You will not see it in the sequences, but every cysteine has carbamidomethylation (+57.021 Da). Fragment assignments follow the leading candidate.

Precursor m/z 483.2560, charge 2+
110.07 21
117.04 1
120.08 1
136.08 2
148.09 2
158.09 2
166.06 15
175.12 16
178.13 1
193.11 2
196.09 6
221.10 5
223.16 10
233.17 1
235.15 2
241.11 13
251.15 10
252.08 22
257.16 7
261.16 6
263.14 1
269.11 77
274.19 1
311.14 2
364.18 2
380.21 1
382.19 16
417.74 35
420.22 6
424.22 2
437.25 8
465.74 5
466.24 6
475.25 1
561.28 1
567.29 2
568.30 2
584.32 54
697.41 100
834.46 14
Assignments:
ion	m/z
imm H	110.07
imm F	120.08
imm Y	136.08
y1-NH3	158.09
y1	175.12
internal-HL-CO	223.16
internal-LF-CO	233.17
internal-YV-CO	235.15
a2	241.11
internal-HL	251.15
y2-NH3	257.16
internal-LF	261.16
internal-YV	263.14
b2	269.11
y2	274.19
internal-FY	311.14
b3-H2O	364.18
b3	382.19
y6^2	417.74
y3-NH3	420.22
internal-LFY	424.22
y3	437.25
internal-HLFY	561.28
y4-NH3	567.29
y4	584.32
y5	697.41
y6	834.46
Top candidate: MHLFYVR
Match probability: 99%
Molecular formula: C46H68N12O9S | Monoisotopic mass: 964.4953 Da | Precursor error: +2.2 ppm | Cleavages seen: 6 of 6 | Observed mass: 964.497 Da | Order not fixed by the main ion series: none

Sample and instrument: The sample comes from Homo sapiens. Fragment ions were generated by HCD.